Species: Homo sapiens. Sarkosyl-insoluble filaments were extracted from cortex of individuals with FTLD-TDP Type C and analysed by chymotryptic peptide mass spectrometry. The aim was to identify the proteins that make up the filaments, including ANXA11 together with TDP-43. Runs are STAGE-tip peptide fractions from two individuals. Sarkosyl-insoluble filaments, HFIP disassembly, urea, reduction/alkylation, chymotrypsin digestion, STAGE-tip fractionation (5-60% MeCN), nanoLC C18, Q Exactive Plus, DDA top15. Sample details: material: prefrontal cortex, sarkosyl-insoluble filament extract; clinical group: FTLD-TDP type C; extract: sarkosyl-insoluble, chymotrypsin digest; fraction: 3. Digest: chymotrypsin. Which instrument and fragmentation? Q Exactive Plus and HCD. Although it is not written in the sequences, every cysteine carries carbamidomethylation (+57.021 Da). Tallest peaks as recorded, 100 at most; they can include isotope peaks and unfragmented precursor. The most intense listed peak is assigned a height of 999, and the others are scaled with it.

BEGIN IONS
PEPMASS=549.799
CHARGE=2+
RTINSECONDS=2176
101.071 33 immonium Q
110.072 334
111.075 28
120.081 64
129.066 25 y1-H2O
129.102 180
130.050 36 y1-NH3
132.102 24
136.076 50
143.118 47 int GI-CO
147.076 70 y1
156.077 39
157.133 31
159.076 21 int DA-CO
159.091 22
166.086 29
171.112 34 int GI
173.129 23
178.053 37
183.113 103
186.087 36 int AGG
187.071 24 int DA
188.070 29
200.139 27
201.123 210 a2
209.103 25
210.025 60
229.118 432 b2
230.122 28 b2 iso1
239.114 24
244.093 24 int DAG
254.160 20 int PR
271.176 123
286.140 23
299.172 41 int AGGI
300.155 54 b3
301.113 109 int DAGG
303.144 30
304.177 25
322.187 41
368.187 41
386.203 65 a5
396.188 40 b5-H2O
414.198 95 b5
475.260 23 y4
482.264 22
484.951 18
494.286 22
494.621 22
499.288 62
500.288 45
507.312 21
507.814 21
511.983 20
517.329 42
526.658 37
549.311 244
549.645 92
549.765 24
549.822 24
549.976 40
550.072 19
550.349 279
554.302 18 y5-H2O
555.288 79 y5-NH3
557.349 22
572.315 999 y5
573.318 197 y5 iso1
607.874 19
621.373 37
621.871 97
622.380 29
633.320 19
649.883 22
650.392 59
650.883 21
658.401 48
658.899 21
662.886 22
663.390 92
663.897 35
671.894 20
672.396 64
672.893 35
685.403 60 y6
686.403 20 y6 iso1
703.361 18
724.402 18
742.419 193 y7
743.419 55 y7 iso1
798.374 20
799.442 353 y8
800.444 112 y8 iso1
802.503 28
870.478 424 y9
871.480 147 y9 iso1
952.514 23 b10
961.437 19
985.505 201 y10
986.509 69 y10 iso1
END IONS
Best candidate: LDAGGIPRTAQ
Confidence: 0.99
Also possible: none
Formula: C46H79N15O16
Monoisotopic mass: 1097.5829 Da
Intensity explained: 58%
Bonds covered: 8 of 10
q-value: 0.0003
Source protein: Calcium/calmodulin-dependent protein kinase type II subunit alpha (CAMK2A, Q9UQM7)
Position in protein: 438-448
Protein's organism: Homo sapiens
Measured neutral mass: 1097.583 Da
Cleavage: one end was not made by the enzyme